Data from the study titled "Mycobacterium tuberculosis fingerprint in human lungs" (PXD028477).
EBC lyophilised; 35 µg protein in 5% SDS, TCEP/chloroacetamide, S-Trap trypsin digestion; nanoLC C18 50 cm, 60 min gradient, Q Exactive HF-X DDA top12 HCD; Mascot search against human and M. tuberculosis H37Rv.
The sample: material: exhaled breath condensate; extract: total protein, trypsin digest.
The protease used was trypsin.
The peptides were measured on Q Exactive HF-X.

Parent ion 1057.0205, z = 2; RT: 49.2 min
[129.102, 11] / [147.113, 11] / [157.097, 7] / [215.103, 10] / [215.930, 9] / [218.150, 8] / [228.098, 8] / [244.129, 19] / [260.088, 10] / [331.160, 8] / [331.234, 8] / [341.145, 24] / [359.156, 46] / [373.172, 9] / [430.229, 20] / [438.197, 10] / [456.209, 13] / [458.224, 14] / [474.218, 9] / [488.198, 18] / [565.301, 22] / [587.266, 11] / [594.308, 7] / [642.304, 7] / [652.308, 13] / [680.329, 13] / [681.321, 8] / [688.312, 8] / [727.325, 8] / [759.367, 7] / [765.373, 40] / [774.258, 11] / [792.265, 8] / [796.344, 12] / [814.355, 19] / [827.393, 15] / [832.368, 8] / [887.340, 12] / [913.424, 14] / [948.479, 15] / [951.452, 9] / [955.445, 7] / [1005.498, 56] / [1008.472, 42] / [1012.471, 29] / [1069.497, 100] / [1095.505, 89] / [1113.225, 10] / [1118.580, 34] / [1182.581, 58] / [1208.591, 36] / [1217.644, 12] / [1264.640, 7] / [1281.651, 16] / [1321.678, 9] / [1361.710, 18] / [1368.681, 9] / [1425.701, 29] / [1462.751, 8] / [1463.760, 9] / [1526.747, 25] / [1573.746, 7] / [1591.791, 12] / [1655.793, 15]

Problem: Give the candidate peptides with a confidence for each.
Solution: VDSGVETGSVIGGQFDSM(+15.99)LAK
Confidence: 0.90
Other contenders: -

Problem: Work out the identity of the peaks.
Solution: 129.102: y1-H2O; 147.113: y1; 157.097: internal GV; 215.103: b2; 218.150: y2; 244.129: internal SGV; 260.088: internal DSG; 331.160: a4; 331.234: y3; 341.145: b4-H2O; 359.156: b4; 373.172: internal SGVE; 430.229: a5; 458.224: b5; 565.301: y5; 587.266: b6; 680.329: y6; 688.312: b7; 727.325: b8-H2O; 814.355: b9-H2O; 827.393: y7; 832.368: b9; 913.424: b10-H2O; 948.479: y9-CH4SO; 1005.498: y10-CH4SO; 1012.471: y9; 1069.497: y10; 1118.580: y11-CH4SO; 1182.581: y11; 1217.644: y12-CH4SO; 1281.651: y12; 1361.710: y14-CH4SO; 1368.681: y13; 1425.701: y14; 1462.751: y15-CH4SO; 1463.760: y15-CH4SO+i; 1526.747: y15; 1591.791: y16-CH4SO; 1655.793: y16

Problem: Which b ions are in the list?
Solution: b2, b4, b5, b6, b7 and b9.

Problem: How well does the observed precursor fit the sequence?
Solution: The error is +10.4 ppm relative to the theoretical m/z of 1057.0095.

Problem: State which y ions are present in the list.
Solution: y1, y2, y3, y5, y6, y7, y9, y10, y11, y12, y13, y14, y15 and y16.